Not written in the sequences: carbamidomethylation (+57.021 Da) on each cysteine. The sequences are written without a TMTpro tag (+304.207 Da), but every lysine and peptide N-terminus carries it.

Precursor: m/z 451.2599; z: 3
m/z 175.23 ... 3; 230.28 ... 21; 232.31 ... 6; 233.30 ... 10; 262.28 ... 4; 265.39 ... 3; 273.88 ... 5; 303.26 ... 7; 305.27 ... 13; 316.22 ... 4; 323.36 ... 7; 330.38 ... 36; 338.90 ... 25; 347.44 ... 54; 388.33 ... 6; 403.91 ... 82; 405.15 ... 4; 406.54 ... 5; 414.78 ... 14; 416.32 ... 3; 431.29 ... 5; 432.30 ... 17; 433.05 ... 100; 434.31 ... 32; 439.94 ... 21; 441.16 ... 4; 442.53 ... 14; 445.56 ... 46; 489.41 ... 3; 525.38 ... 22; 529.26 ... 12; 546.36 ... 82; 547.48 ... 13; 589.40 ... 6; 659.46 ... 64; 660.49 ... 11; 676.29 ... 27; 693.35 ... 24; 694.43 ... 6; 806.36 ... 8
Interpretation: LAGLFNEQR (prob. 99%)
Calculated monoisotopic mass: 1350.7580 Da
Precursor mass error: -0.1 ppm
Share of listed intensity explained: 60%
Backbone bonds with an ion: 4 of 8
Protein match: Hypoxia up-regulated protein 1 (HYOU1, Q9Y4L1)
Residues: 283-291
Species: Homo sapiens
Fragment assignments: {"175.23": "y1", "303.26": "y2", "330.38": "b4(2+)", "347.44": "y5(2+)", "403.91": "y6(2+) or b5(2+)", "432.30": "y3 or y7(2+)", "445.56": "prec-H2O(3+)", "489.41": "b2", "525.38": "b7(2+)", "529.26": "y4-NH3 or b3-NH3", "546.36": "y4 or b3", "589.40": "b8(2+)", "659.46": "b4", "660.49": "b4 iso1", "676.29": "y5-NH3", "693.35": "y5", "694.43": "y5 iso1"}

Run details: The biological source of the sample is Homo sapiens. Recorded for this sample: material: cultured cells; health: pancreatic ductal adenocarcinoma (KRAS mutant); extract: total peptides (global proteome); multiplexed conditions: SCH772984 1 uM vs vehicle (DMSO), 1 h and 24 h; fraction: 16. Protein cleavage by trypsin. The instrument was Orbitrap Fusion Lumos, and the fragmentation method was CID. Fragment m/z values are accurate only to about 0.5.